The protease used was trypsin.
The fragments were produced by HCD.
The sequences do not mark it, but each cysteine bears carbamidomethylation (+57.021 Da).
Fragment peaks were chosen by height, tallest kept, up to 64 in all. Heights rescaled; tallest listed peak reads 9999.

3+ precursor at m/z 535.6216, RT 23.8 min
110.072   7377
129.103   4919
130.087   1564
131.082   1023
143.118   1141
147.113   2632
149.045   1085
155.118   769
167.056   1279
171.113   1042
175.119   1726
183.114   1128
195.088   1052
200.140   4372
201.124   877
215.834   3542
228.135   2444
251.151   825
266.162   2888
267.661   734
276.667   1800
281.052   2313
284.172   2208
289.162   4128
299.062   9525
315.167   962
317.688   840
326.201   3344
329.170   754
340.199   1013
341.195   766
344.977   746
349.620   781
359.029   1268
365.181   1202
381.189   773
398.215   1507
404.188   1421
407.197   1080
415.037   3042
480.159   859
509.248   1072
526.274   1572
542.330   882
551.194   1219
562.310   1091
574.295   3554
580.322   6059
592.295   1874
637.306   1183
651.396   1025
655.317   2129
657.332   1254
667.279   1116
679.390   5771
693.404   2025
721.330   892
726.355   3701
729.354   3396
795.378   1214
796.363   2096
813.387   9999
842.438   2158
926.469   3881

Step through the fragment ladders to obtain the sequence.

Taking the precursor at m/z 535.6216 with its charge of 3+, we get a neutral mass of 1603.843 Da.

The y ions, taken from the C-terminus, build up from water plus a proton (19.018):
y1 147.113: +128.095 = K
y2 284.172: +137.059 = H
y3 398.215: +114.043 = N
y4 526.274: +128.059 = Q
y5 655.317: +129.043 = E
y6 726.355: +71.038 = A
y7 813.387: +87.032 = S
y8 926.469: +113.082 = L/I
Gap between the last y ion and the whole peptide (MH+): 678.38 = an unresolved gap

From a start of one proton (1.007), the b ions read from the N-terminal end:
b2 266.162: +265.155 = a gap that fits H + K (order open)
b? 580.322: +314.160 = a gap that fits K + W (order open)
b? 679.390: +99.068 = V

These steps get as far as [265.155 Da][314.160 Da]VLSAEQNHK, leaving the gaps open. I and L are not distinguished.

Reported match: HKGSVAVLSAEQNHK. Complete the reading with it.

The gap of 265.155 is HK, calculated 265.154.
The gap of 314.160 is GSVA, calculated 314.159.
Calculated mass 1603.843 Da; observed 1603.843 Da.

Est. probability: 0.99
Ion assignments:
| m/z | ion |
|---|---|
| 110.072 | imm. H |
| 129.103 | y1-H2O |
| 130.087 | y1-NH3 |
| 143.118 | internal VA-CO |
| 147.113 | y1 |
| 171.113 | internal VA |
| 183.114 | internal LS-H2O |
| 201.124 | internal LS |
| 266.162 | b2 |
| 284.172 | y2 |
| 315.167 | internal GSVA |
| 340.199 | b7++ |
| 381.189 | y3-NH3 |
| 398.215 | y3 |
| 407.197 | y7++ |
| 509.248 | y4-NH3 |
| 526.274 | y4 |
| 562.310 | b6-H2O |
| 580.322 | b6 |
| 637.306 | y5-H2O |
| 651.396 | a7 |
| 655.317 | y5 |
| 679.390 | b7 |
| 726.355 | y6 |
| 795.378 | y7-H2O |
| 796.363 | y7-NH3 |
| 813.387 | y7 |
| 926.469 | y8 |